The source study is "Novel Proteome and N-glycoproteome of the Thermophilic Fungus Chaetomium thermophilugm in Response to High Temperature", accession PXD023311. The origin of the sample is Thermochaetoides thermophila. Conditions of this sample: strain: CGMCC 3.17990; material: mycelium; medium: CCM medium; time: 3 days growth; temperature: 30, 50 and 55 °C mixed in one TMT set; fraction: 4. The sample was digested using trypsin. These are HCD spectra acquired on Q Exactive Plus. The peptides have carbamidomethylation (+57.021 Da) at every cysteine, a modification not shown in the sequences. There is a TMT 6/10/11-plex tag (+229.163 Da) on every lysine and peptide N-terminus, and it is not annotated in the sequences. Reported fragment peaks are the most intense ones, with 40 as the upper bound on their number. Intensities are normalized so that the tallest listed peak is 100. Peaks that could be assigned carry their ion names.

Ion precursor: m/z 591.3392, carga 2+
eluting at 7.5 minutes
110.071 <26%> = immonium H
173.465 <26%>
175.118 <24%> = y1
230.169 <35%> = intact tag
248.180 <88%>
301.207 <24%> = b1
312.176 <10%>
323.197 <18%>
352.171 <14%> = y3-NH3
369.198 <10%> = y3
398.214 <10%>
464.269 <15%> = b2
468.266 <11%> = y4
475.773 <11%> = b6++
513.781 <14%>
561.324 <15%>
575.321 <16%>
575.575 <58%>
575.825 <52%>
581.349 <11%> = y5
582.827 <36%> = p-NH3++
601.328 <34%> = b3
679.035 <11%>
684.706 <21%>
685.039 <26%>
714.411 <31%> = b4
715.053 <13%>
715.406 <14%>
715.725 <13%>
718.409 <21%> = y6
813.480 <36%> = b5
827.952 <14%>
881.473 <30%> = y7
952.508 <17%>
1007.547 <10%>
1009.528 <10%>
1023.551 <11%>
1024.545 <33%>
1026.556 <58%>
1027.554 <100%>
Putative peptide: AYHIVHGR [0.99]
Formula: C51[13C]4H85N16[15N]O12
Monoisotopic mass: 1180.6668 Da
Cleavages seen: 7 of 7
From protein: Senescence domain-containing protein (CTHT_0037910, G0S883)
Position in protein: 19-26
Taxon: Chaetomium thermophilum
Neutral mass: 1180.664 Da